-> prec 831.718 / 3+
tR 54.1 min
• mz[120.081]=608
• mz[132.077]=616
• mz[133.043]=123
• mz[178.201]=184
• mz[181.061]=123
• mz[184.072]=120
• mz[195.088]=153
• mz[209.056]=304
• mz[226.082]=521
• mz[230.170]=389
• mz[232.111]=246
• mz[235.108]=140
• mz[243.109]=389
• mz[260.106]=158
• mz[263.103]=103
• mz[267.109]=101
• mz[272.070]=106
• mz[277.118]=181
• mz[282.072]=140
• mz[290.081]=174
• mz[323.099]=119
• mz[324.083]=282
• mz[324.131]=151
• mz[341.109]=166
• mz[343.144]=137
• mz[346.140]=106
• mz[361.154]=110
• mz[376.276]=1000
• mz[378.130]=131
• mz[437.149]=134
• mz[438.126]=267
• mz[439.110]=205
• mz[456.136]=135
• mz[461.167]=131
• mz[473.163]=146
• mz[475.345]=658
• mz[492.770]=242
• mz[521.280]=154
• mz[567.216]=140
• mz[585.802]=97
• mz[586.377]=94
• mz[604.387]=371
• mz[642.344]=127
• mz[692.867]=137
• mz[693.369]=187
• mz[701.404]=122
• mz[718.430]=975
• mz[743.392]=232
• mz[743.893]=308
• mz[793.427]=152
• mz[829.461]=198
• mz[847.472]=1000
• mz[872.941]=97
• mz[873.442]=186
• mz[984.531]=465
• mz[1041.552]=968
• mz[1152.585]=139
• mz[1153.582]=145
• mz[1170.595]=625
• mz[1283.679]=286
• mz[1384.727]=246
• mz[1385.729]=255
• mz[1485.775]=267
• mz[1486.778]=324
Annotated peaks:
376.276,y1 +K(tmt)
475.345,y2 +V
604.387,y3 +E
718.430,y4 +N
847.472,y5 +E
984.531,y6 +H
492.770,y6 2+
1041.552,y7 +G
521.280,y7 2+
1170.595,y8 +E
585.802,y8 2+
1283.679,y9 +L
642.344,y9 2+
1384.727,y10 +T
692.867,y10 2+
1485.775,y11 +T
743.392,y11 2+
872.941,y13 2+ +C(cam)V
243.109,b2 +NQ
473.163,b4 +DD
586.377,y3-H2O
701.404,y4-NH3
829.461,y5-H2O
1152.585,y8-H2O
226.082,b2-NH3
341.109,b3-NH3
456.136,b4-NH3
195.088,internal GH
232.111,internal C(cam)V-CO
235.108,internal DF-CO
260.106,internal C(cam)V
263.103,internal DF
267.109,internal HE
272.070,internal EC(cam)-H2O
277.118,internal FE
290.081,internal EC(cam)
324.131,internal EGH
343.144,internal C(cam)VT-H2O
361.154,internal C(cam)VT
378.130,internal DDF
437.149,internal FEC(cam)
120.081,Imm-F
133.043,Imm-C(cam)
230.170,tag ion
693.369,y10 2+ isotope
743.893,y11 2+ isotope
873.442,y13 2+ isotope
1153.582,y8-H2O isotope
1385.729,y10 isotope
1486.778,y11 isotope
Plausible peptides:
  NQDDFEC(cam)VTTLEGHENEVK(tmt) - confident, 99%
Formula: C101[13C]4H162N27[15N]O40S
Share of listed intensity explained: 83%
Bond coverage: 14 of 18
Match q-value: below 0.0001
Protein match: Probable cytosolic iron-sulfur protein assembly protein CIAO1 (Ciao1, Q99KN2)
Protein positions: 91-109
Species: Mus musculus
Observed mass: 2492.132 Da

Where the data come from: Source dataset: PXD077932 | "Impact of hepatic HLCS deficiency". Taxon: Mus musculus. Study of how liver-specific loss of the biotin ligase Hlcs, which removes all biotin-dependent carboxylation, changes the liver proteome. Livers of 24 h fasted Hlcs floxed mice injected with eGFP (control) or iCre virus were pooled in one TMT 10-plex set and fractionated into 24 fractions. Recorded for this sample: run type: fraction series; material: liver; genotype: Hlcs floxed; time: 24 h fasted; tmt mix: eGFP-injected control and iCre-injected Hlcs liver knockout; fraction: 15. Proteins were digested with trypsin. Setup: Orbitrap Fusion Lumos, HCD.